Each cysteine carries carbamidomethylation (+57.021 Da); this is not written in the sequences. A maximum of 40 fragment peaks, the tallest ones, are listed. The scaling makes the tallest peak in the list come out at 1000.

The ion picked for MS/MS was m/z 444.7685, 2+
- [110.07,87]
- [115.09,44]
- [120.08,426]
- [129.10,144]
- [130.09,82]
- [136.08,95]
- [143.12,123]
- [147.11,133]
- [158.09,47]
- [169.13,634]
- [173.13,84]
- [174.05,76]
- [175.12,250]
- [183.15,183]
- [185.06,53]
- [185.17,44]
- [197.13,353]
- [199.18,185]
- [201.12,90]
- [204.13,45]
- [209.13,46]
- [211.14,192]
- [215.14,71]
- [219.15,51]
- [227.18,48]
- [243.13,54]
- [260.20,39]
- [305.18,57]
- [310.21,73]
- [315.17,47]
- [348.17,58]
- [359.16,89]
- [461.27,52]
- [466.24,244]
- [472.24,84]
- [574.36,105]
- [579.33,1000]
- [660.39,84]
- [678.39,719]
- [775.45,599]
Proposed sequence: LPVLTW(+3.99)R (possible); alternatively LPVITW(+3.99)R (possible)
Peak identities, taking the likeliest candidate: 158.09: y1-NH3 | 169.13: int PV-CO | 175.12: y1 | 183.15: a2 | 197.13: int PV | 211.14: b2 | 215.14: int LT | 310.21: b3 | 348.17: y2-NH3 | 466.24: y3 | 579.33: y4 | 660.39: y5-H2O | 678.39: y5 | 775.45: y6

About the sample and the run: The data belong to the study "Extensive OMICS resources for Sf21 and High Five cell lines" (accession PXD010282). Species listed for the study: Spodoptera frugiperda and Trichoplusia ni. The sample: strain: Sf21; material: cells; extract: tryptic peptides, high pH reversed-phase prefractionated; method: MaxQuant Andromeda peak list, HCD FTMS. The proteins underwent trypsin digestion. The software merged each recognised isotope cluster into one peak at charge 1.